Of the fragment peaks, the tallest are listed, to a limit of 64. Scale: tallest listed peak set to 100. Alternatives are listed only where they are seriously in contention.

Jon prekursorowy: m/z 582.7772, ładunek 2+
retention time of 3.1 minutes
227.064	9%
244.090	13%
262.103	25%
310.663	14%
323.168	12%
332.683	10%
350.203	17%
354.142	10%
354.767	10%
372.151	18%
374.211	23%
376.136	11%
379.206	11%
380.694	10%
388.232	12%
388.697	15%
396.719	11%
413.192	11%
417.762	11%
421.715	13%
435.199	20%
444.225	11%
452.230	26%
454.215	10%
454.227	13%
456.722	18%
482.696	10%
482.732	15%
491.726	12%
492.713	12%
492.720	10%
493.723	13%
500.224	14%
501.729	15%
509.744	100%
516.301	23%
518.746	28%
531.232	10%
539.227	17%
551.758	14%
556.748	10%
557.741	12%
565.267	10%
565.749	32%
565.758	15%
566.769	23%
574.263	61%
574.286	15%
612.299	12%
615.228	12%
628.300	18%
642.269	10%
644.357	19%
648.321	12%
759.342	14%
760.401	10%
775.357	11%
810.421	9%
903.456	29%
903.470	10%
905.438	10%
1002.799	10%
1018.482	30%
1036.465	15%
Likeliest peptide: KMKQQMQDQ, very strong
Calculated mass: 1163.5427 Da
Share of listed intensity explained: 35%
Observed mass: 1163.540 Da
Marked peaks:
y2: 262.103
y8: 1036.465
b3: 388.232
b4: 516.301
b5: 644.357
b7: 903.456
b7^2: 452.230
b8: 1018.482
b8^2: 509.744
y2-18: 244.090
y3-18: 372.151
precursor-17^2: 574.263

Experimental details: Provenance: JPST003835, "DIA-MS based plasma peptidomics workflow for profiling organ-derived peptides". Source species: Mus musculus. Sample conditions: material: cerebellum; extract: endogenous peptide extract. Data were acquired on peptides that had not been treated with a protease. The experiment used timsTOF HT as its mass spectrometer.